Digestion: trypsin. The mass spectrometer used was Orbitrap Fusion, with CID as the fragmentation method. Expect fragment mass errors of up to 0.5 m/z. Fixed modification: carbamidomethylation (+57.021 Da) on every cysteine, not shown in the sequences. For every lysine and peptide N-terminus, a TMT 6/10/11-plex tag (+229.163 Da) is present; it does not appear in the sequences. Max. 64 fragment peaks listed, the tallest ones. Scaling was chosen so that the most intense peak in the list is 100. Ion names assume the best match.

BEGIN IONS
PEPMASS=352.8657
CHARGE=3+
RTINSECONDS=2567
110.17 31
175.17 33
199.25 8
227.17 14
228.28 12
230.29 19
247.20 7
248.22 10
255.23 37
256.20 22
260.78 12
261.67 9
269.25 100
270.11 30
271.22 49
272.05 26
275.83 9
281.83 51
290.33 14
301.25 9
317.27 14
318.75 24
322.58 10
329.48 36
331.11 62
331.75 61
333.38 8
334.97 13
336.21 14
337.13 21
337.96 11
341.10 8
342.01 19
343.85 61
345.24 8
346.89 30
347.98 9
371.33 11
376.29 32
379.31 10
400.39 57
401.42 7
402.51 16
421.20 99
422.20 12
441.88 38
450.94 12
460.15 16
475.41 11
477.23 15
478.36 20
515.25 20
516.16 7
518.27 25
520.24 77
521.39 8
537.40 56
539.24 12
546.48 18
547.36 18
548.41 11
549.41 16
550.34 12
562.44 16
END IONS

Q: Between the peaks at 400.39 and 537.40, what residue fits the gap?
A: With a residue mass of 137.06, histidine (H) matches the gap of 137.01.

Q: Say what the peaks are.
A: 110.17 is H immonium, 175.17 is y1+, 260.78 is y4++, 269.25 is b3++, 290.33 is y2+, 301.25 is a1+, 318.75 is b4++, 329.48 is y5++, 346.89 is parent-H2O+++, 400.39 is b2+, 401.42 is b2+ iso1, 421.20 is y3+, 422.20 is y3+ iso1, 441.88 is b6++, 520.24 is y4+, 521.39 is y4+ iso1, 537.40 is b3+

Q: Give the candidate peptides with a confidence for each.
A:
* VAHVMDR: good, 95%

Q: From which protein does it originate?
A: MIP plasma membrane transporter (PAPYR_6972, A0ABQ8UE09), residues 7 to 13.